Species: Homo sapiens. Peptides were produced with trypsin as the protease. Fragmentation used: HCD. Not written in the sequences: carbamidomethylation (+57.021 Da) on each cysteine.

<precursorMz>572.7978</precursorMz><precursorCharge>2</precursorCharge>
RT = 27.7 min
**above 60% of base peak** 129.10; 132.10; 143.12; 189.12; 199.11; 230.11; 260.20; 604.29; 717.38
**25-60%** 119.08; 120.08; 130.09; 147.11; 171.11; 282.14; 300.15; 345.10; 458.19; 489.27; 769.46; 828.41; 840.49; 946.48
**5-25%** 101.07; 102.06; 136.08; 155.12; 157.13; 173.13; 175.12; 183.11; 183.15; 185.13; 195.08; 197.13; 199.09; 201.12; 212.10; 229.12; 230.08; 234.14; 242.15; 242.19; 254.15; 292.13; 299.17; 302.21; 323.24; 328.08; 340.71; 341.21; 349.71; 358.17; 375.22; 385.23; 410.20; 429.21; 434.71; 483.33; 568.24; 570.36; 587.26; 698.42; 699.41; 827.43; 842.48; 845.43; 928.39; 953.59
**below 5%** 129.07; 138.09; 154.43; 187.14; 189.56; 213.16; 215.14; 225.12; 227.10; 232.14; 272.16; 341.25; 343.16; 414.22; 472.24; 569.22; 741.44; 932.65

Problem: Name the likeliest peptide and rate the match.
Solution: [Acetyl]-GVTQIDNDLK
Posterior probability: 99%

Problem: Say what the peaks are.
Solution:
m/z 101.07: Imm-Q
m/z 129.10: y1-H2O
m/z 130.09: y1-NH3
m/z 147.11: y1
m/z 171.11: a2
m/z 199.11: b2
m/z 242.19: y2-H2O
m/z 260.20: y2
m/z 272.16: a3
m/z 282.14: b3-H2O
m/z 300.15: b3
m/z 343.16: internal IDN
m/z 345.10: internal DND
m/z 375.22: y3
m/z 410.20: b4-H2O
m/z 414.22: y7-H2O++
m/z 458.19: internal IDND
m/z 472.24: y4-NH3
m/z 489.27: y4
m/z 604.29: y5
m/z 717.38: y6
m/z 827.43: y7-H2O
m/z 828.41: y7-NH3
m/z 845.43: y7
m/z 946.48: y8

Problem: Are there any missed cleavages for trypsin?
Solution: None were missed.

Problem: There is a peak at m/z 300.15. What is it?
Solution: m/z 300.15: b3, the first 3 residues (GVT), charge 1+.